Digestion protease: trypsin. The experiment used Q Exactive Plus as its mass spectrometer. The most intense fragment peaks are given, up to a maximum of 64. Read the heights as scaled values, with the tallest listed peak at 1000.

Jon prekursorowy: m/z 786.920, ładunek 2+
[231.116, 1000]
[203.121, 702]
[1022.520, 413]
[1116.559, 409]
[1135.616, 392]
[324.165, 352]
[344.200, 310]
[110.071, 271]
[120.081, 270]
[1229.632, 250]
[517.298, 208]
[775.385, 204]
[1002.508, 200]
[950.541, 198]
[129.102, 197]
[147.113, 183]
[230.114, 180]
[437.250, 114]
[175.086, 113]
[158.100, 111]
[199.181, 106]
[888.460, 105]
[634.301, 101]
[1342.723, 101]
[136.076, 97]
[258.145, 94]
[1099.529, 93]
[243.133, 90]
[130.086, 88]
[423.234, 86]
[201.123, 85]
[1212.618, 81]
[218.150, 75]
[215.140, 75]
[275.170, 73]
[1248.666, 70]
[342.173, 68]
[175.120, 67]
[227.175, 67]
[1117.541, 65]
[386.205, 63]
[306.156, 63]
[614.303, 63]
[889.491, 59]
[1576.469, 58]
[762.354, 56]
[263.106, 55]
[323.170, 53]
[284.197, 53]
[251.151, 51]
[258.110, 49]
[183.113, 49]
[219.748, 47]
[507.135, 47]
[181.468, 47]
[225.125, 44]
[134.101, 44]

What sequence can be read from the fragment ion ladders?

At charge 2+, a precursor m/z of 786.920 gives a neutral mass of 1571.825 Da.

The y ions, taken from the C-terminus, build up from water plus a proton (19.018):
y1 147.113: +128.095 = K
y2 275.170: +128.057 = Q
y4 517.298: +242.128 = a mass that would fit E + L/I, or K + N
y6 775.385: +258.087 = possibly E + E
y7 888.460: +113.075 = L/I
y8 1002.508: +114.048 = N
y9 1116.559: +114.051 = N
y10 1229.632: +113.073 = L/I
y11 1342.723: +113.091 = L/I
Last y ion to whole peptide (MH+): 230.11 = a mass that would fit E + T, or M + V

The b-ion series, read from the N-terminus, with a start of 1.007 (one proton):
b2 231.116: +230.109 = a mass that would fit E + T, or M + V
b3 344.200: +113.084 = L/I

Result: <gap 230.109>LLNNL<gap 258.087><gap 242.128>QK, incomplete where a mass is shown. Any L could be I.

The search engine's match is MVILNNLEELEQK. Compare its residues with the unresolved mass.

MV weighs 230.109, for the gap of 230.109.
EE weighs 258.085, for the gap of 258.087.
LE weighs 242.127, for the gap of 242.128.
Total: 1571.823 Da calculated, 1571.825 Da from the precursor.

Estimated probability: 99%
Identified fragments:
129.102	y1-H2O
130.086	y1-NH3
147.113	y1
199.181	internal IL-CO
203.121	a2
215.140	internal LE-CO
225.125	internal LE-H2O
227.175	internal IL
230.114	internal EQ-CO
231.116	b2
243.133	internal LE
258.110	internal EQ
258.145	y2-NH3
275.170	y2
344.200	b3
386.205	y3-H2O
517.298	y4
775.385	y6
888.460	y7
1002.508	y8
1099.529	y9-NH3
1116.559	y9
1212.618	y10-NH3
1229.632	y10
1342.723	y11